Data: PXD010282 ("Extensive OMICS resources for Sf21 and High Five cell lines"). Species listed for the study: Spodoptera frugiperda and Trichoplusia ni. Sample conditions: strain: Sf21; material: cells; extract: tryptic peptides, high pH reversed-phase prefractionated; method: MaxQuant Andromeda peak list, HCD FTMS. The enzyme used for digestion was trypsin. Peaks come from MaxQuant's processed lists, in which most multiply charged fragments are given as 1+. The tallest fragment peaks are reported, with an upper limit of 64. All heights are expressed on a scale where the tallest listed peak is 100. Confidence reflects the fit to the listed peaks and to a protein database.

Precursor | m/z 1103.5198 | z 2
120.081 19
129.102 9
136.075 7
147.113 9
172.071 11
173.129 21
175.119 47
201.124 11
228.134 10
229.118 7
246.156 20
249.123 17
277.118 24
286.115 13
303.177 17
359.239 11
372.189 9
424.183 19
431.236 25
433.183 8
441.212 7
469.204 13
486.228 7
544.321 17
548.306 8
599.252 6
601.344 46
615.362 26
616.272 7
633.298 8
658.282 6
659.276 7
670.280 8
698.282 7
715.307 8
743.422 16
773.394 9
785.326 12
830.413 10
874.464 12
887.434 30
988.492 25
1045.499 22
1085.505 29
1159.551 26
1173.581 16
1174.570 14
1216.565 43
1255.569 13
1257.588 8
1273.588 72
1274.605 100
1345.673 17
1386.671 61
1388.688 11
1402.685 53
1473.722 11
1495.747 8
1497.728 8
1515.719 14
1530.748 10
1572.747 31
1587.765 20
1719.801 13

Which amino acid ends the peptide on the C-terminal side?
The residue is arginine (R).

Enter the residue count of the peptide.
Residues: 21.

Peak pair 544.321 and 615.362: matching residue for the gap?
For a gap of 71.041, the match is alanine (A), with residue mass 71.037.

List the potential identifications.
EFIDNGGAGATANNMQALQQR
Reliability: confident, 99%

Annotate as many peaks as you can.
{"120.081": "F immonium", "172.071": "NG internal", "175.119": "y1", "229.118": "ID internal", "249.123": "a2", "277.118": "b2", "303.177": "y2", "372.189": "b3-18", "431.236": "y3", "544.321": "y4", "615.362": "y5", "658.282": "b6-18", "659.276": "b6-17", "715.307": "b7-18", "743.422": "y6", "874.464": "y7", "988.492": "y8", "1085.505": "y9-17", "1173.581": "y10", "1257.588": "y11-17", "1345.673": "y12", "1402.685": "y13", "1473.722": "y14", "1530.748": "y15", "1587.765": "y16"}
Probably mixed in: SLNGNFGELGGGGGTGGGDNQLAR, charge 2, m/z 1103.02; its peaks: b2 201.124, y2 246.156, y3 359.239, b5 486.228, y5 601.344, b6 633.298, y7 773.394, y8 830.413, y9 887.434, y11 1045.499, y13 1159.551, y14 1216.565, y15 1273.588, y16 1386.671, y17 1515.719, y19 1719.801